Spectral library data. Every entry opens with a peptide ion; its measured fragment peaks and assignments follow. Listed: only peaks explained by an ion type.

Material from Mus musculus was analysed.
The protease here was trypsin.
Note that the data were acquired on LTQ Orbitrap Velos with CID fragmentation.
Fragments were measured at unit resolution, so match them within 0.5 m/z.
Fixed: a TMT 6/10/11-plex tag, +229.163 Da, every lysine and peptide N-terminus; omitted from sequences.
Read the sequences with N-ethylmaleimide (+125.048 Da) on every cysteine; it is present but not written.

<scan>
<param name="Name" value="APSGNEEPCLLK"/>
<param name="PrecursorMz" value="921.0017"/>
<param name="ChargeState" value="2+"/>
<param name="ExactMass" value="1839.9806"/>
<mass_to_charge>1540.67 927.52 770.96 785.40 1056.57 1465.62 376.32 928.51 914.47 912.23 301.20 489.33 1352.61 1541.63 886.41 1356.57 1038.62 786.46 757.34 1299.61 1522.66 1185.57 768.40 602.48 467.25 656.33 1466.53 485.19</mass_to_charge>
<rel_int>1.00 0.74 0.42 0.33 0.32 0.30 0.21 0.20 0.17 0.17 0.17 0.16 0.16 0.13 0.12 0.10 0.10 0.09 0.09 0.09 0.08 0.08 0.06 0.06 0.06 0.06 0.06 0.06</rel_int>
<assignment>"y11" "y5" "y11²⁺" "b6" "y6" "b11" "y1" "y5 M+1" "b7" "p-H2O²⁺" "b1" "y2" "b10" "y11 M+1" "a7" "y9" "y6-H2O" "b6 M+1" "a6" "y8" "y11-H2O" "y7" "b6-NH3" "y3" "b3-H2O" "b5" "b11 M+1" "b3"</assignment>
</scan>
How sure: 99%

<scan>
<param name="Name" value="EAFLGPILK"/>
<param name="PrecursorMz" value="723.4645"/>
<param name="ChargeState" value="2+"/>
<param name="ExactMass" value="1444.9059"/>
<mass_to_charge>577.28 756.50 690.40 747.41 699.44 489.37 376.34 869.51 359.21 430.33 1070.58 957.57 490.34 377.28 1087.76 549.37</mass_to_charge>
<rel_int>1.00 0.98 0.71 0.70 0.68 0.51 0.50 0.37 0.33 0.31 0.26 0.19 0.18 0.17 0.17 0.17</rel_int>
<assignment>"b3" "y5" "b4" "b5" "y4" "y2" "y1" "y6" "b1" "b2" "b8" "b7" "y2 M+1" "y1 M+1" "y8" "a3"</assignment>
</scan>
How sure: 99%